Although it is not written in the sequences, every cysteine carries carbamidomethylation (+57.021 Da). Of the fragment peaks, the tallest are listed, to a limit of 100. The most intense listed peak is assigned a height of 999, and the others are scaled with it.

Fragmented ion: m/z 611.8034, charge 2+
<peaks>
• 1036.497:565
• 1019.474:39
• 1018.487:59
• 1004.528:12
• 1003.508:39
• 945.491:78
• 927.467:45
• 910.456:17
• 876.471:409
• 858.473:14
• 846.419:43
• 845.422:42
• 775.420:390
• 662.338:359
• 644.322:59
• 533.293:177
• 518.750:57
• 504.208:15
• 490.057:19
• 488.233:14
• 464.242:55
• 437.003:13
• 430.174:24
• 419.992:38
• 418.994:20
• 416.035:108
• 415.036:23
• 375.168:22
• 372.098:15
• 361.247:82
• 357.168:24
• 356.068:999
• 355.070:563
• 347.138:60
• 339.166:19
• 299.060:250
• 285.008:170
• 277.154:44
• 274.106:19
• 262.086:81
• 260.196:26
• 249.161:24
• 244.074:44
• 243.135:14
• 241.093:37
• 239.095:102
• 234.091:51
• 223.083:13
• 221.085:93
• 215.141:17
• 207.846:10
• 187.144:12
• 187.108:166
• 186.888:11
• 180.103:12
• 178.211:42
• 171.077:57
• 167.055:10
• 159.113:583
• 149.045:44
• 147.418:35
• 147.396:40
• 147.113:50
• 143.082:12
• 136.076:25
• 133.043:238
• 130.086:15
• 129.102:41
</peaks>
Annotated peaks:
| m/z | ion |
|---|---|
| 129.102 | y1-H2O |
| 130.086 | y1-NH3 |
| 133.043 | immonium C(cam) |
| 147.113 | y1 |
| 159.113 | a2 |
| 187.108 | b2 |
| 187.144 | internal TI-CO |
| 215.141 | internal TI |
| 234.091 | internal CT-CO |
| 243.135 | internal IE |
| 244.074 | internal CT-H2O |
| 260.196 | y2 |
| 262.086 | internal CT |
| 274.106 | internal GN[Deamidated]T |
| 347.138 | b3 |
| 361.247 | y3 |
| 375.168 | internal CTI |
| 430.174 | b4-H2O |
| 518.750 | y9++ |
| 533.293 | y5 |
| 644.322 | y6-H2O |
| 662.338 | y6 |
| 775.420 | y7 |
| 876.471 | y8 |
| 1018.487 | y9-H2O |
| 1019.474 | y9-NH3 |
| 1036.497 | y9 |
Ranking:
1) SVCTIEGN[Deamidated]TLK - very strong, 98%
Formula: C50H87N13O20S | Theoretical neutral mass: 1221.5911 Da | Precursor error: +0.9 ppm | Share of listed intensity explained: 53% | Protein: Fatty acid-binding protein, muscle (LOC113493519, A0A7E5VGA5) | Protein positions: 82-92 | Neutral mass: 1221.592 Da

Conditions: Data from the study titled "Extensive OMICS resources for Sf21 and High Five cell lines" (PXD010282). Species in the dataset: Spodoptera frugiperda and Trichoplusia ni. Sample details: strain: High Five; material: cells; extract: tryptic peptides, high pH reversed-phase prefractionated; method: MaxQuant Andromeda peak list, HCD FTMS. Digestion was done with trypsin. Fragments with a clear isotope pattern were recalculated as singly charged ions.